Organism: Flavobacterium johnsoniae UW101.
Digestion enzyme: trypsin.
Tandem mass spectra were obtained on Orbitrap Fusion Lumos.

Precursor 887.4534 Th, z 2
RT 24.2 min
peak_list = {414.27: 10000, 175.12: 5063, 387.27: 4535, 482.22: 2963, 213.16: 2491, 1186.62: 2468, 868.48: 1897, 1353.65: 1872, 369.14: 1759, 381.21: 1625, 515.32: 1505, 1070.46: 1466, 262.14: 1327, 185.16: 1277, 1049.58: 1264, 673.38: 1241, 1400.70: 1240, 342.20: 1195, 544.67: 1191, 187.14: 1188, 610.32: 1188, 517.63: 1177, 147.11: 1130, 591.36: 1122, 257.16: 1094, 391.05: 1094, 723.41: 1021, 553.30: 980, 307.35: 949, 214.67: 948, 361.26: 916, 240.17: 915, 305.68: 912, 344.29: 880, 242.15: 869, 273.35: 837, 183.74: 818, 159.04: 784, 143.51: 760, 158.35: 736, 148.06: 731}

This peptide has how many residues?
Length: 15 residues.

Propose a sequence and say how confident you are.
{"VLAHGILHYC[Carbamidomethyl]GYKDK": "high, 99%"}

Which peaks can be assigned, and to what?
147.11 is y1, 262.14 is y2, 553.30 is y4, 610.32 is y5, 1070.46 is y8, 1353.65 is y11, 213.16 is b2, 591.36 is b6, 185.16 is a2

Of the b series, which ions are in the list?
b2 and b6.

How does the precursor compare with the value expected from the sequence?
Theory gives m/z 887.4589; the error is then -6.2 ppm.

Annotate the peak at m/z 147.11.
What appears at m/z 147.11 is y1, namely the last residue (K), charge 1+.

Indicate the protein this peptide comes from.
Endoribonuclease YbeY (ybeY, A5FL87), residues 102 to 116.